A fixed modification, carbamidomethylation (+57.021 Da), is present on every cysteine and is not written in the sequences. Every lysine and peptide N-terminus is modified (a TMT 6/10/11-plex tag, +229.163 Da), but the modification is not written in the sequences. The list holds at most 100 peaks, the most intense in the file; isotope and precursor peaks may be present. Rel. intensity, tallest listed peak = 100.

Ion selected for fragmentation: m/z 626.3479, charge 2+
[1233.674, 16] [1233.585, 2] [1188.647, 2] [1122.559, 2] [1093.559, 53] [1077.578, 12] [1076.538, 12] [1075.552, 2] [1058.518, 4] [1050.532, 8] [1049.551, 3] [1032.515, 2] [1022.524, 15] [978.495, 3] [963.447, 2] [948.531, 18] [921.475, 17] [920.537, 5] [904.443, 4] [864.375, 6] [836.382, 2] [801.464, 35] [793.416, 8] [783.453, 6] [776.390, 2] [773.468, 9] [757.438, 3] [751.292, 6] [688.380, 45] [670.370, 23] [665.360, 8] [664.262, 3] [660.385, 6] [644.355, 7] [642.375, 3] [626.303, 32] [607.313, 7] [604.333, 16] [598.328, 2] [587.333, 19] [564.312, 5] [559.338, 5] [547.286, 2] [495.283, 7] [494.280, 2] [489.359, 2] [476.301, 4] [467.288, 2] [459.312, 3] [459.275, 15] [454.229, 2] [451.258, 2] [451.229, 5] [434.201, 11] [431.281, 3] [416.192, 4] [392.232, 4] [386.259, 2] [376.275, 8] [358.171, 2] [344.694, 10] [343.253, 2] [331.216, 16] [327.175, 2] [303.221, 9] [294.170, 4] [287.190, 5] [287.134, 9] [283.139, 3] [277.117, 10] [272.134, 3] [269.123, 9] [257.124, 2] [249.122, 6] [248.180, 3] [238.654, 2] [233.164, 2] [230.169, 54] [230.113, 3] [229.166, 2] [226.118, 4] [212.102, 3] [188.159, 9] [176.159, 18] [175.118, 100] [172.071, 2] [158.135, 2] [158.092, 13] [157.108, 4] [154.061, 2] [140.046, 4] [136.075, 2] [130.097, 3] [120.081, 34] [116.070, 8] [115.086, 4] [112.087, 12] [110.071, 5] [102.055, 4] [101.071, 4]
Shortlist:
1. TQQTLFER - secure, 99%
PTMs: only the fixed ones
Formula: C52[13C]4H91N14[15N]O17
Monoisotopic mass: 1250.6822 Da
Precursor mass error: -0.8 ppm
Bonds covered: 7 of 7
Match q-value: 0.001
Protein: Uncharacterized protein (NEMVEDRAFT_v1g159278, A7RIU6)
Organism: Nematostella vectensis
Observed mass: 1250.681 Da
Order not shown by the fragments: none
Fragment assignments: 101.071 (immonium Q); 102.055 (immonium E); 112.087 (immonium R-NH3); 120.081 (immonium F); 157.108 (y1-H2O); 158.092 (y1-NH3); 175.118 (y1); 212.102 (int(QT-H2O)); 230.113 (int(QT)); 230.169 (tag ion); 249.122 (int(FE-CO)); 257.124 (int(QQ)); 277.117 (int(FE)); 287.134 (y2-NH3); 303.221 (a1); 331.216 (b1); 358.171 (int(QQT)); 431.281 (a2); 434.201 (y3-NH3); 451.229 (y3); 459.275 (b2); 547.286 (y4-NH3); 559.338 (a3); 564.312 (y4); 587.333 (b3); 660.385 (a4); 665.360 (y5); 670.370 (b4-H2O); 688.380 (b4); 773.468 (a5); 776.390 (y6-NH3); 783.453 (b5-H2O); 793.416 (y6); 801.464 (b5); 904.443 (y7-NH3); 920.537 (a6); 921.475 (y7); 948.531 (b6); 1077.578 (b7)

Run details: The sample is from Nematostella vectensis. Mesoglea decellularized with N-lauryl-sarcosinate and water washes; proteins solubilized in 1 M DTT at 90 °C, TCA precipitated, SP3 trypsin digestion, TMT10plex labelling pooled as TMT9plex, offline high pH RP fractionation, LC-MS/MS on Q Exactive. Experimental condition: material: decellularized mesoglea (extracellular matrix). The protease used was trypsin. Mass spectrometer: Q Exactive.